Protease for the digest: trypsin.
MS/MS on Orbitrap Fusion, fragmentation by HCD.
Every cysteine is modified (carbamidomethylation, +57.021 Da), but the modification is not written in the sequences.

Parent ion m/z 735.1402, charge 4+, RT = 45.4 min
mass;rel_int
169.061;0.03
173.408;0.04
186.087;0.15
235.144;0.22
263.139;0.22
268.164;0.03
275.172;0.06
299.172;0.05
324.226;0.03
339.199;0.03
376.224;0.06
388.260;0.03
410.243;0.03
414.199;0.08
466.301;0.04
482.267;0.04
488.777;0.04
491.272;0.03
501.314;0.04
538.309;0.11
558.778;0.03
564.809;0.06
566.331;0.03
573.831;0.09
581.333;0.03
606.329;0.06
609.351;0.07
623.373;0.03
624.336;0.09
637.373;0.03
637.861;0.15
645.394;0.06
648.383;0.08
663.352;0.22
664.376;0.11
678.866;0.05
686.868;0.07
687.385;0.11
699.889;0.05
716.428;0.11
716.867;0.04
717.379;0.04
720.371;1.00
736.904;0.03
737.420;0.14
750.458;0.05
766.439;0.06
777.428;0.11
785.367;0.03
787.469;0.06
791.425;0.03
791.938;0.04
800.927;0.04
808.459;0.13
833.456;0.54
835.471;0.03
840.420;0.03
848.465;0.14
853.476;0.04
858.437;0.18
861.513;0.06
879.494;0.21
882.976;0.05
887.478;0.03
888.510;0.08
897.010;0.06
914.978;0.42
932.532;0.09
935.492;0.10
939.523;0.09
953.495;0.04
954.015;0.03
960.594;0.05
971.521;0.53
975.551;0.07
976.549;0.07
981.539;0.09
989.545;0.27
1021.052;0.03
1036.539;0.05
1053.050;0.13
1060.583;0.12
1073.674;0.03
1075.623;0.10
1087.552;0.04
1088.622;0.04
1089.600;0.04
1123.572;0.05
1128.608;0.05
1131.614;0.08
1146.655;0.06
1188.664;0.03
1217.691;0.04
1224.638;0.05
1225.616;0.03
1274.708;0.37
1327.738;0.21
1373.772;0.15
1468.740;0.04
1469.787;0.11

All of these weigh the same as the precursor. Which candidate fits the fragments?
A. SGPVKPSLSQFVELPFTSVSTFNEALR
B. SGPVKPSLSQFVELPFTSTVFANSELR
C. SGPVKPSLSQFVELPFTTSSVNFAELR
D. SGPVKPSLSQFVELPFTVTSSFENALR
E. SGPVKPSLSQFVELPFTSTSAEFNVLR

E
Matched fragment ions of the b and y series: 16 for A, 16 for B, 17 for C, 14 for D and 20 for E.

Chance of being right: 99%
Annotated peaks: 235.144 (b5 2+) | 482.267 (b10-H2O 2+) | 491.272 (b10 2+) | 501.314 (y4) | 564.809 (b11 2+) | 566.331 (b6) | 648.383 (y5) | 678.866 (b13 2+) | 766.439 (b8) | 777.428 (y6) | 791.425 (y14 2+) | 835.471 (b9-H2O) | 848.465 (y7) | 853.476 (b9) | 935.492 (y8) | 981.539 (b10) | 1036.539 (y9) | 1123.572 (y10) | 1128.608 (b11) | 1224.638 (y11) | 1468.740 (y13) | 1469.787 (b14)